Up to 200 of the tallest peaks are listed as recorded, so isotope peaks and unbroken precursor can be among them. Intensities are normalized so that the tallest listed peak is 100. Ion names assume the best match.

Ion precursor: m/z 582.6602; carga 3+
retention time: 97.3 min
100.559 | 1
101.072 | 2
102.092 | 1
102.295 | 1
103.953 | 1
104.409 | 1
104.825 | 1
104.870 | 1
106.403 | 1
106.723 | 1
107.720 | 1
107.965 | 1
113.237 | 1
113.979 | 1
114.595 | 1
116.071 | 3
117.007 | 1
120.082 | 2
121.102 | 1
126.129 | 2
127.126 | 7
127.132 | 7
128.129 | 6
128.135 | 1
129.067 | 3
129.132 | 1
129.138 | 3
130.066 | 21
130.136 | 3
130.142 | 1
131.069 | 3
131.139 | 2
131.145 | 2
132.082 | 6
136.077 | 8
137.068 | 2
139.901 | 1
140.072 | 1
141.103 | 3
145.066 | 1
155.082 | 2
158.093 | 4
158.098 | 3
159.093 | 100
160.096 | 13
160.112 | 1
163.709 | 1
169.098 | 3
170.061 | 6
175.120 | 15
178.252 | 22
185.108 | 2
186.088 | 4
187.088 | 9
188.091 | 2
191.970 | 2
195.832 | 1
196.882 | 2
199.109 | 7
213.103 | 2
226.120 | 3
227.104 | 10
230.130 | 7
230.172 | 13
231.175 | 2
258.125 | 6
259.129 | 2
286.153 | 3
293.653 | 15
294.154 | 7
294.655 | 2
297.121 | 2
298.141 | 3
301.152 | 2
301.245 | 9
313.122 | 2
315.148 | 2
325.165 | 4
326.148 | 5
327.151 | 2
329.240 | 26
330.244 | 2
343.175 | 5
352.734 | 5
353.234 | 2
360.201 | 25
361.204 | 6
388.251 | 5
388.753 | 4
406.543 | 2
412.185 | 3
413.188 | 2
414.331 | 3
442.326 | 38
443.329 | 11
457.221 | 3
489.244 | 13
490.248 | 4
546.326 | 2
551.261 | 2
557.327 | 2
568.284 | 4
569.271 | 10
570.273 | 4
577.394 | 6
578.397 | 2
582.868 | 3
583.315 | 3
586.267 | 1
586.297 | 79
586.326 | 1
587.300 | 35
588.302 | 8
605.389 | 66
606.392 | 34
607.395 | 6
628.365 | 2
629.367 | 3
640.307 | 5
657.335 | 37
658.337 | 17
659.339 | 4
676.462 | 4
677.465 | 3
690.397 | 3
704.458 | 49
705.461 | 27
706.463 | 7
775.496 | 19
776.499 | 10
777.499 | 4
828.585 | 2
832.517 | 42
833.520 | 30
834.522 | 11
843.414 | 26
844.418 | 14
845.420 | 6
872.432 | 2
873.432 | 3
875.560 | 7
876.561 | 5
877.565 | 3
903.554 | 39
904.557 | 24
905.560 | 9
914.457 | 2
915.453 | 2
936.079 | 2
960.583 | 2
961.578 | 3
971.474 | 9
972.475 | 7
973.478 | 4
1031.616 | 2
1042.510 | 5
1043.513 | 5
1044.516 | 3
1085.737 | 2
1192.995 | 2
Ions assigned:
175.120: y1
360.201: y3
489.244: y4
586.297: y5
293.653: y5++
657.335: y6
843.414: y7
914.457: y8
971.474: y9
1042.510: y10
329.240: b1
442.326: b2
605.389: b3
704.458: b4
775.496: b5
832.517: b6
903.554: b7
158.093: y1-NH3
286.153: y2-NH3
343.175: y3-NH3
568.284: y5-H2O
569.271: y5-NH3
640.307: y6-NH3
301.245: a1
414.331: a2
577.394: a3
676.462: a4
875.560: a7
129.067: internal-AG
141.103: internal-AP-CO
169.098: internal-AP
186.088: internal-GQ
199.109: internal-PE-CO
227.104: internal-PE
230.130: internal-AW-CO
258.125: internal-AW
298.141: internal-APE
315.148: internal-GAW
412.185: internal-PEGQ
101.072: Imm-Q
136.077: Imm-Y
159.093: Imm-W
230.172: tag ion
126.129: tag reporter
127.126: tag reporter
127.132: tag reporter
128.129: tag reporter
128.135: tag reporter
129.132: tag reporter
129.138: tag reporter
130.136: tag reporter
130.142: tag reporter
131.139: tag reporter
131.145: tag reporter
160.096: Imm-W isotope
231.175: tag ion isotope
259.129: internal-AW isotope
294.154: y5++ isotope
294.655: y5++ 2nd isotope
330.244: b1 isotope
361.204: y3 isotope
413.188: internal-PEGQ isotope
443.329: b2 isotope
490.248: y4 isotope
570.273: y5-NH3 isotope
578.397: a3 isotope
587.300: y5 isotope
588.302: y5 2nd isotope
606.392: b3 isotope
607.395: b3 2nd isotope
658.337: y6 isotope
659.339: y6 2nd isotope
677.465: a4 isotope
705.461: b4 isotope
706.463: b4 2nd isotope
776.499: b5 isotope
777.499: b5 2nd isotope
833.520: b6 isotope
834.522: b6 2nd isotope
844.418: y7 isotope
845.420: y7 2nd isotope
876.561: a7 isotope
877.565: a7 2nd isotope
904.557: b7 isotope
905.560: b7 2nd isotope
915.453: y8 isotope
972.475: y9 isotope
973.478: y9 2nd isotope
1043.513: y10 isotope
1044.516: y10 2nd isotope
Sequences that fit:
1. (+229.16)-VIYVAGAWAPEGQR (prob. 99%)
Modified residues: a TMT 6/10/11-plex tag on the N-terminus | Elemental formula: C78[13C]4H125N20[15N]O21 | Matched intensity: 85% | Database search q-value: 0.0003 | From protein: CoA-binding domain protein (Dhaf_3087, B8G049) | Neutral mass: 1744.959 Da | Peptide ends: one end was not made by the enzyme | Stretches of unproven order: G12-Q13

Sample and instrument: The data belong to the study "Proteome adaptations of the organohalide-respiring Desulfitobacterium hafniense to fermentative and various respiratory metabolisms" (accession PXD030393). Sample organism: Desulfitobacterium hafniense DCB-2. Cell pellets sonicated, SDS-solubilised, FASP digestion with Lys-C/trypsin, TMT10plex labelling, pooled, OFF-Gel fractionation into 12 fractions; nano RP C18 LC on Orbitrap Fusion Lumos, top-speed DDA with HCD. The sample: strain: DCB-2; material: cells; extract: OFF-Gel peptide fraction; fraction: 08. Peptides were generated by digestion with trypsin. Fragment spectra were generated by HCD and measured on Orbitrap Fusion Lumos.